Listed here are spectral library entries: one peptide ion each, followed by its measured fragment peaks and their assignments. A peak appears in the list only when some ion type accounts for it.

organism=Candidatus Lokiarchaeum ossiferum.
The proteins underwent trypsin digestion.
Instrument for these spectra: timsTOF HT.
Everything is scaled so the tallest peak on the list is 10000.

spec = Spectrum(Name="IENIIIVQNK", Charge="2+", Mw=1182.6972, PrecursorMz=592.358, mz=[215.139, 243.136, 261.160, 341.217, 357.172, 371.202, 372.185, 389.214, 442.267, 470.262, 471.249, 488.287, 601.364, 714.452, 795.482, 827.532, 941.581, 1070.625], relInt=[1251, 753, 442, 1583, 3462, 643, 590, 1014, 1852, 2021, 831, 1555, 3877, 10000, 474, 2756, 5298, 1523], label=["a2", "b2", "y2", "internal-NII", "b3", "y3-H2O", "y3-NH3", "y3", "a4", "b4", "y4-NH3", "y4", "y5", "y6", "b7", "y7", "y8", "y9"])
How sure: confident

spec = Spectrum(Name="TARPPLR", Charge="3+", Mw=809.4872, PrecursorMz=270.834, mz=[288.199, 311.183, 311.197, 312.167, 319.705, 325.197, 329.194, 346.718, 355.226, 368.223, 385.255, 422.247, 426.243, 464.298, 465.283, 482.307, 621.378], relInt=[1233, 1246, 324, 190, 457, 820, 244, 218, 3596, 2190, 5342, 338, 232, 681, 1636, 10000, 427], label=["y2", "b3-H2O", "y5-NH3++", "b3-NH3", "y5++", "internal-ARP", "b3", "y6-NH3++", "y6++", "y3-NH3", "y3", "internal-ARPP", "b4", "y4-H2O", "y4-NH3", "y4", "y5-NH3"])
How sure: confident